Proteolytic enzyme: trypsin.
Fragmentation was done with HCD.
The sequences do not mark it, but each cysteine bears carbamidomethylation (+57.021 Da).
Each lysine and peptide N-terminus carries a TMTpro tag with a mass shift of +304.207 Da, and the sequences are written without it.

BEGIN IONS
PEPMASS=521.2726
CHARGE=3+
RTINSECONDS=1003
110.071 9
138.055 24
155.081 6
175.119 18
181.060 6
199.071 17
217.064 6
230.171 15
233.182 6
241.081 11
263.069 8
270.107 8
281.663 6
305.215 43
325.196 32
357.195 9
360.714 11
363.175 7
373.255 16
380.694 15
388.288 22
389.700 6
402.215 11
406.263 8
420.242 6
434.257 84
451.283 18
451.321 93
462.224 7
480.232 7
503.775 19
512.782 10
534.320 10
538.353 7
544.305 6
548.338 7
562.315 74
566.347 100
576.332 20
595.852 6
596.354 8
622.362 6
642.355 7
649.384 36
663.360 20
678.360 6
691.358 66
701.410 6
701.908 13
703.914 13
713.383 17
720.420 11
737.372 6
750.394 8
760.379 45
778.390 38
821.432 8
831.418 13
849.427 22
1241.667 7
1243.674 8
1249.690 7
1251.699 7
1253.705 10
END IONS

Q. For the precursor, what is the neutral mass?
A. The value is 1560.796 Da, the product of (m/z − 1.00728) and 3.

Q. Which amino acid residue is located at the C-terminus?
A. The residue is lysine (K).

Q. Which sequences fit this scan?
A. EQESAM[+15.9949]DK
Confidence: 99%

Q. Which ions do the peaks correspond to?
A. 263.069 (int(M[+15.9949]D)), 305.215 (cleaved tag), 325.196 (y3-CH4SO 2+), 357.195 (y3 2+), 406.263 (a1), 434.257 (b1), 451.321 (y1), 534.320 (a2), 544.305 (b2-H2O), 548.338 (y2-H2O), 562.315 (b2), 566.347 (y2), 649.384 (y3-CH4SO), 663.360 (a3), 691.358 (b3), 713.383 (y3), 720.420 (y4-CH4SO), 750.394 (a4), 760.379 (b4-H2O), 778.390 (b4), 821.432 (a5), 831.418 (b5-H2O), 849.427 (b5)

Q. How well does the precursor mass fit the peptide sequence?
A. m/z calculated: 521.2723. Resulting error: +0.6 ppm.

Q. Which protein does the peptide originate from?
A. General transcription factor 3C polypeptide 1 (GTF3C1, Q12789), residues 1077 to 1084.